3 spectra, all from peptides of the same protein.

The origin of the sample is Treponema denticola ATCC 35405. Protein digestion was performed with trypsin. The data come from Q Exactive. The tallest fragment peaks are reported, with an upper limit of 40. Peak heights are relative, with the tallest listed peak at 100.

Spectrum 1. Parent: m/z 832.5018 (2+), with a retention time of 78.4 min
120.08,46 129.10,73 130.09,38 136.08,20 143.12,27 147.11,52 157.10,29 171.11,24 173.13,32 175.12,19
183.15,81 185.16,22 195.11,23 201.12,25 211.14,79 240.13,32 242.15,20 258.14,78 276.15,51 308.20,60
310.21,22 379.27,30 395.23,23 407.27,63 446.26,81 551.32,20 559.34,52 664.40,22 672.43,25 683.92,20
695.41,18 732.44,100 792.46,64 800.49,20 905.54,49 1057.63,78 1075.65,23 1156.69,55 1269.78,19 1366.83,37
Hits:
1. ISPPLVGSIQILGIEK, probability 99%
Fragment annotation:
120.08,46 [?] 129.10,73 [y_1-H2O] 130.09,38 [y_1-NH3] 136.08,20 [?] 143.12,27 [internal LG-CO] 147.11,52 [y_1] 157.10,29 [internal VG] 171.11,24 [internal LG] 173.13,32 [a_2] 175.12,19 [?]
183.15,81 [internal PL-CO] 185.16,22 [?] 195.11,23 [internal PP] 201.12,25 [b_2] 211.14,79 [internal PL] 240.13,32 [?] 242.15,20 [internal IQ] 258.14,78 [y_2-H2O] 276.15,51 [y_2] 308.20,60 [internal PPL]
310.21,22 [internal PLV] 379.27,30 [?] 395.23,23 [b_4] 407.27,63 [internal PPLV] 446.26,81 [y_4] 551.32,20 [internal PPLVGS] 559.34,52 [y_5] 664.40,22 [b_7] 672.43,25 [y_6] 683.92,20 [y_13(2+)]
695.41,18 [?] 732.44,100 [y_14(2+)] 792.46,64 [?] 800.49,20 [y_7] 905.54,49 [?] 1057.63,78 [y_10] 1075.65,23 [?] 1156.69,55 [y_11] 1269.78,19 [y_12] 1366.83,37 [y_13]

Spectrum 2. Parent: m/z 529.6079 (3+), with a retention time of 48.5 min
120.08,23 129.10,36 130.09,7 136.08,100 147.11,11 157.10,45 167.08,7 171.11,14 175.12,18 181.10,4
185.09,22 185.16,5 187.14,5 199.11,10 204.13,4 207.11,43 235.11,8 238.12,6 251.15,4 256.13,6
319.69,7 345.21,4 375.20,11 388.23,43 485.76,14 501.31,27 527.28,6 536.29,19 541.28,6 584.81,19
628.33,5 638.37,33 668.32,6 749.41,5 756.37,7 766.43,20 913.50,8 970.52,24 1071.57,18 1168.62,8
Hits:
1. YAPSPTGFQHIGGVR, probability 99%
Fragment annotation:
120.08,23 [immonium F] 129.10,36 [internal GV-CO] 130.09,7 [?] 136.08,100 [immonium Y] 147.11,11 [?] 157.10,45 [internal GV] 167.08,7 [internal PS-H2O] 171.11,14 [internal IG] 175.12,18 [y_1] 181.10,4 [internal PT-H2O]
185.09,22 [internal PS] 185.16,5 [?] 187.14,5 [?] 199.11,10 [internal PT] 204.13,4 [?] 207.11,43 [a_2] 235.11,8 [b_2] 238.12,6 [internal APS-H2O] 251.15,4 [internal HI] 256.13,6 [internal APS]
319.69,7 [y_6(2+)] 345.21,4 [?] 375.20,11 [y_7-NH3(2+)] 388.23,43 [y_4] 485.76,14 [y_9(2+)] 501.31,27 [y_5] 527.28,6 [y_10-H2O(2+)] 536.29,19 [y_10(2+)] 541.28,6 [?] 584.81,19 [y_11(2+)]
628.33,5 [y_12(2+)] 638.37,33 [y_6] 668.32,6 [internal PTGFQH] 749.41,5 [y_7-NH3] 756.37,7 [?] 766.43,20 [y_7] 913.50,8 [y_8] 970.52,24 [y_9] 1071.57,18 [y_10] 1168.62,8 [y_11]

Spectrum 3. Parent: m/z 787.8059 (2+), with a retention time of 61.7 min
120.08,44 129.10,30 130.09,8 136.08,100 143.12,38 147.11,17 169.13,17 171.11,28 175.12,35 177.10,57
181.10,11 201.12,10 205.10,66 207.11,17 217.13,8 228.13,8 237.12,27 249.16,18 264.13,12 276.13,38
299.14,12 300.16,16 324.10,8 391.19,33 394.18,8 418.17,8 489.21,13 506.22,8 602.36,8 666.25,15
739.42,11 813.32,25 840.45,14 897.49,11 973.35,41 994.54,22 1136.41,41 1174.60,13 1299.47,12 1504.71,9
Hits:
1. GFAYYC(cam)FC(cam)DSER, probability 99%
Fragment annotation:
120.08,44 [immonium F] 129.10,30 [?] 130.09,8 [?] 136.08,100 [immonium Y] 143.12,38 [?] 147.11,17 [?] 169.13,17 [?] 171.11,28 [?] 175.12,35 [y_1] 177.10,57 [a_2]
181.10,11 [?] 201.12,10 [?] 205.10,66 [b_2] 207.11,17 [?] 217.13,8 [?] 228.13,8 [?] 237.12,27 [?] 249.16,18 [?] 264.13,12 [?] 276.13,38 [b_3]
299.14,12 [?] 300.16,16 [?] 324.10,8 [internal YC(cam)] 391.19,33 [y_3] 394.18,8 [?] 418.17,8 [?] 489.21,13 [?] 506.22,8 [y_4] 602.36,8 [?] 666.25,15 [y_5]
739.42,11 [?] 813.32,25 [y_6] 840.45,14 [?] 897.49,11 [?] 973.35,41 [y_7] 994.54,22 [?] 1136.41,41 [y_8] 1174.60,13 [?] 1299.47,12 [y_9] 1504.71,9 [?]

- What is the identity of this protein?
  Glutamate--tRNA ligase (gltX, Q73R87).

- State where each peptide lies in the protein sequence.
  YAPSPTGFQHIGGVR (7-21), GFAYYCFCDSER (101-112), ISPPLVGSIQILGIEK (478-493).

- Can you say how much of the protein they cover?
  The coverage comes to 43 of 506 residues, or 8%.